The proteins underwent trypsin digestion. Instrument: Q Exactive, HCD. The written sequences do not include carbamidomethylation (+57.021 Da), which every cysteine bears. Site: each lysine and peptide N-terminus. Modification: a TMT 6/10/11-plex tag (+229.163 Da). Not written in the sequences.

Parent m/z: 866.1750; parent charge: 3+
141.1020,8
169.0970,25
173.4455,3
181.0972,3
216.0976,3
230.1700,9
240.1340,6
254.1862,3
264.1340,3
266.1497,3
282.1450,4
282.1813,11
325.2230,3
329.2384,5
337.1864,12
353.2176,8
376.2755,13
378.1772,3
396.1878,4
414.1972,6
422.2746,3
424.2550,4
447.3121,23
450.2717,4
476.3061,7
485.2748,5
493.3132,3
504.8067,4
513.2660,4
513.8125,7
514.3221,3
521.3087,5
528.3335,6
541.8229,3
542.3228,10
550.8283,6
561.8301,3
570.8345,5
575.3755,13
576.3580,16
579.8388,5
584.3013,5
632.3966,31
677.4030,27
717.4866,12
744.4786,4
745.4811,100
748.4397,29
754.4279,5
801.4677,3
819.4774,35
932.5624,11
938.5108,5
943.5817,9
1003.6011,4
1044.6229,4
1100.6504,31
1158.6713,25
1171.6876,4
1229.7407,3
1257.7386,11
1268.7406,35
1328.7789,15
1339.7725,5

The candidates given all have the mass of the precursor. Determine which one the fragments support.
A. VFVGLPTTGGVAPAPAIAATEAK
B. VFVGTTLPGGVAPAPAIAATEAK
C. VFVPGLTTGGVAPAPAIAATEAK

Selected: A, VFVGLPTTGGVAPAPAIAATEAK. Matched b and y ions: 23 for A, 21 for B and 21 for C.

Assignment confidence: confident
Fragment annotation:
y1 +K 376.2755
y2 +A 447.3121
y3 +E 576.3580
y4 +T 677.4030
y5 +A 748.4397
y6 +A 819.4774
y7 +I 932.5624
y8 +A 1003.6011
y9 +P 1100.6504
y9++ 550.8283
y10 +A 1171.6876
y11 +P 1268.7406
y12 +A 1339.7725
b1 +V 329.2384
b2 +F 476.3061
b3 +V 575.3755
b4 +G 632.3966
b5 +L 745.4811
b7 +PT 943.5817
b8 +T 1044.6229
b10 +GG 1158.6713
b11 +V 1257.7386
b12 +A 1328.7789
y6-H2O 801.4677
y9-H2O++ 541.8229
a5 717.4866
a11 1229.7407
int(AP-CO) 141.1020
int(AP) 169.0970
int(TGG) 216.0976
int(APA) 240.1340
int(PAP) 266.1497
int(PAI) 282.1813
int(APAP) 337.1864
int(APAI) 353.2176
int(PTTGG) 414.1972
int(PAIAA) 424.2550
int(PAPAI) 450.2717
int(PTTGGV) 513.2660
int(PAPAIA) 521.3087
whole tag 230.1700